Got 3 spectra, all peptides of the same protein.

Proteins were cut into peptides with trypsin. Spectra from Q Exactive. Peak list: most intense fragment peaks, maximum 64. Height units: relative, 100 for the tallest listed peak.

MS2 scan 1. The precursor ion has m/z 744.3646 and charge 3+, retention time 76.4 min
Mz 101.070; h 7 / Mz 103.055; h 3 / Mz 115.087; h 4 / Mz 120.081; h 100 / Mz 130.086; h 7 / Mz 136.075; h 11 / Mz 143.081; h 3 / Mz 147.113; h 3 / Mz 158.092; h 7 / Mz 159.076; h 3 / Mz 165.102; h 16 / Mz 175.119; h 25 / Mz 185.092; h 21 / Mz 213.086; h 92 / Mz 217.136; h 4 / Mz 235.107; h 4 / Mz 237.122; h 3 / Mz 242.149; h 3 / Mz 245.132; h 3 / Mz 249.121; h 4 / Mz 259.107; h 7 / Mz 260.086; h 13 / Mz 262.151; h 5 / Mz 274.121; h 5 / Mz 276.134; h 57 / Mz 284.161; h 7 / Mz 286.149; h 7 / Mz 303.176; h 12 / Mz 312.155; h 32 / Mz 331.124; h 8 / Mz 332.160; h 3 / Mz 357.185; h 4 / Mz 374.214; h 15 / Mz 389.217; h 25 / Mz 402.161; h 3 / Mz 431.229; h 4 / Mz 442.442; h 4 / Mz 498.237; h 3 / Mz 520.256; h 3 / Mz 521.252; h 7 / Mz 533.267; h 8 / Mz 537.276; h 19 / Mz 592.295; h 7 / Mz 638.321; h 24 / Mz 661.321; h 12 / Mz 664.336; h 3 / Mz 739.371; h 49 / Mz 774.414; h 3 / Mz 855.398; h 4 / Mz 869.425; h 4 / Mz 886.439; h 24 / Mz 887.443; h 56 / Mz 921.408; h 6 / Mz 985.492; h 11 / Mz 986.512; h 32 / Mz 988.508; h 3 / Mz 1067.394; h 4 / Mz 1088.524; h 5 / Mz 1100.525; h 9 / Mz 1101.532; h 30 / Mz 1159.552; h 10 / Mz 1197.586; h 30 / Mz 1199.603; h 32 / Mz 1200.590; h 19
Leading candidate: FQIMAASGDIPDVFTTYAGAR
Confidence: 99%
Matched peaks: 175.119 (y1 +R) | 303.176 (y3 +GA) | 374.214 (y4 +A) | 537.276 (y5 +Y) | 638.321 (y6 +T) | 739.371 (y7 +T) | 886.439 (y8 +F) | 1100.525 (y10 +DV) | 1197.586 (y11 +P) | 276.134 (b2 +FQ) | 389.217 (b3 +I) | 520.256 (b4 +M) | 921.408 (b9) | 158.092 (y1-NH3) | 286.149 (y3-NH3) | 357.185 (y4-NH3) | 259.107 (b2-NH3) | 115.087 (internal AA-CO) | 143.081 (internal AA) | 159.076 (internal AS) | 185.092 (internal PD-CO) | 213.086 (internal PD) | 217.136 (internal IM-CO) | 235.107 (internal YA) | 242.149 (internal QI) | 245.132 (internal IM) | 249.121 (internal FT) | 260.086 (internal SGD) | 274.121 (internal MAA) | 312.155 (internal PDV) | 331.124 (internal ASGD) | 661.321 (internal PDVFTT) | 101.070 (imm Q) | 120.081 (imm F) | 136.075 (imm Y)

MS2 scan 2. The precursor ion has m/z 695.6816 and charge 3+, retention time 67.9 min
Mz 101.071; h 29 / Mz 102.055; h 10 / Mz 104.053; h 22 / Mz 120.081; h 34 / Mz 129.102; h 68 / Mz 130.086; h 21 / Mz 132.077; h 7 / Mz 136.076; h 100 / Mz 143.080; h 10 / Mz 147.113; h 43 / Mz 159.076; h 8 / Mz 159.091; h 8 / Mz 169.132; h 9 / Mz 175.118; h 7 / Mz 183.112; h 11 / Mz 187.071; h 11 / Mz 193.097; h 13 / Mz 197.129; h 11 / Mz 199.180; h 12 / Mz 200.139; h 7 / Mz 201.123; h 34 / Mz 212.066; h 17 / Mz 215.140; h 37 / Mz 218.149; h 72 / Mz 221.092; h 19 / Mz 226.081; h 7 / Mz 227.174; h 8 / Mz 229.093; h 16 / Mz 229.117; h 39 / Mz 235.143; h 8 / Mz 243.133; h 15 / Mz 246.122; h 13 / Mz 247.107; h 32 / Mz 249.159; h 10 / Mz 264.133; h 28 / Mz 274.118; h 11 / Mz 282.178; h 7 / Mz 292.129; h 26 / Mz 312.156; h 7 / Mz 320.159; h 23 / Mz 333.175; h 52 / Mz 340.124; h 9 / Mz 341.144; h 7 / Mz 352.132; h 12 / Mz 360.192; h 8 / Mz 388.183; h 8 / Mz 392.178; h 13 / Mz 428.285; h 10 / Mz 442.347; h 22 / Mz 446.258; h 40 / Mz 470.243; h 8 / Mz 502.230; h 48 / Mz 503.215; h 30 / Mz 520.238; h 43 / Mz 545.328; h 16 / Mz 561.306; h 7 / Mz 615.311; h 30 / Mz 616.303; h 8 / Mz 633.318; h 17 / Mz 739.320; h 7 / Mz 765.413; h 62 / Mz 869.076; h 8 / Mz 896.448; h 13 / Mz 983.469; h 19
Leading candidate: QYIDLINNQSMGYVIDAK
Confidence: 99%
Matched peaks: 147.113 (y1 +K) | 218.149 (y2 +A) | 333.175 (y3 +D) | 446.258 (y4 +I) | 545.328 (y5 +V) | 765.413 (y7 +GY) | 896.448 (y8 +M) | 983.469 (y9 +S) | 292.129 (b2 +QY) | 520.238 (b4 +ID) | 633.318 (b5 +L) | 129.102 (y1-H2O) | 130.086 (y1-NH3) | 200.139 (y2-H2O) | 201.123 (y2-NH3) | 274.118 (b2-H2O) | 388.183 (b3-NH3) | 502.230 (b4-H2O) | 503.215 (b4-NH3) | 615.311 (b5-H2O) | 616.303 (b5-NH3) | 101.071 (a1) | 264.133 (a2) | 159.076 (internal DA-CO) | 187.071 (internal DA) | 193.097 (internal GY-CO) | 199.180 (internal LI-CO) | 221.092 (internal GY) | 227.174 (internal LI) | 229.093 (internal NN) | 229.117 (internal ID) | 320.159 (internal GYV) | 352.132 (internal MGY) | 392.178 (internal YID) | 104.053 (imm M) | 136.076 (imm Y)

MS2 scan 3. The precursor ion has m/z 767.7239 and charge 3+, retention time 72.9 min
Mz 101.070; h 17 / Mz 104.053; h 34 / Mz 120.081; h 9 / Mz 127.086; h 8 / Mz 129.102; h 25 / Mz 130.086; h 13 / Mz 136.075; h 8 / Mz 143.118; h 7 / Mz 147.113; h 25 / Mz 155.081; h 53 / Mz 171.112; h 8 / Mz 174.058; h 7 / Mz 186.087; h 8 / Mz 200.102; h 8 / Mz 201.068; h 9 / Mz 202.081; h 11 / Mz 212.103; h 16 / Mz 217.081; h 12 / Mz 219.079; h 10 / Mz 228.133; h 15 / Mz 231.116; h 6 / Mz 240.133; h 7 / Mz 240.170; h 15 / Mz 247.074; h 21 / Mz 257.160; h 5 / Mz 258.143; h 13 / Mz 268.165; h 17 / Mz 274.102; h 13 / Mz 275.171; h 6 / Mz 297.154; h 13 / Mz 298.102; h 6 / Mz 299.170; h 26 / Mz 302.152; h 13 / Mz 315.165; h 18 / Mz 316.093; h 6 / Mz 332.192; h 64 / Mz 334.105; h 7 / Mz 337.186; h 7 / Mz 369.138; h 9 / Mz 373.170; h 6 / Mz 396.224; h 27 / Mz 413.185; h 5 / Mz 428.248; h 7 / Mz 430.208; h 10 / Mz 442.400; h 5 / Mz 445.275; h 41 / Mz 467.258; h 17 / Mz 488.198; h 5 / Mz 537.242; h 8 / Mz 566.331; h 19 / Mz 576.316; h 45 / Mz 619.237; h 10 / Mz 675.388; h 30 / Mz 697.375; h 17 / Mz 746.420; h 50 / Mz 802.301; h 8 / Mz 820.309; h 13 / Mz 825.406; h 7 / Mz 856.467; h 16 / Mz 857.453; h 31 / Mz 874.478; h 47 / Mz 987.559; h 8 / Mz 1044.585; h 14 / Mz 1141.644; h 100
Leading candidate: MDSEGVNSLLNPGIQAVMIGQK
Confidence: 99%
Matched peaks: 147.113 (y1 +K) | 275.171 (y2 +Q) | 332.192 (y3 +G) | 445.275 (y4 +I) | 576.316 (y5 +M) | 675.388 (y6 +V) | 746.420 (y7 +A) | 874.478 (y8 +Q) | 987.559 (y9 +I) | 1044.585 (y10 +G) | 1141.644 (y11 +P) | 247.074 (b2 +MD) | 334.105 (b3 +S) | 619.237 (b6 +EGV) | 820.309 (b8 +NS) | 129.102 (y1-H2O) | 130.086 (y1-NH3) | 257.160 (y2-H2O) | 258.143 (y2-NH3) | 315.165 (y3-NH3) | 428.248 (y4-NH3) | 857.453 (y8-NH3) | 316.093 (b3-H2O) | 802.301 (b8-H2O) | 219.079 (a2) | 127.086 (internal PG-CO) | 143.118 (internal GI-CO) | 155.081 (internal PG) | 171.112 (internal GI) | 186.087 (internal GQ) | 200.102 (internal QA) | 202.081 (internal NS) | 212.103 (internal NP) | 217.081 (internal SE) | 228.133 (internal LN) | 231.116 (internal VM) | 268.165 (internal PGI) | 274.102 (internal SEG) | 299.170 (internal GIQ) | 302.152 (internal AVM) | 373.170 (internal SEGV) | 396.224 (internal PGIQ) | 430.208 (internal QAVM) | 467.258 (internal PGIQA) | 566.331 (internal PGIQAV) | 101.070 (imm Q) | 104.053 (imm M)

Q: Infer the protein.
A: Multiple sugar transport system substrate-binding protein (HMPREF9195_01391, A0AA87NRL8, Treponema medium).

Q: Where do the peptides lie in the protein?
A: FQIMAASGDIPDVFTTYAGAR (83-103), QYIDLINNQSMGYVIDAK (375-392), MDSEGVNSLLNPGIQAVMIGQK (393-414).

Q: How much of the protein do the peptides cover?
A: 14% coverage, from 61 of 436 residues.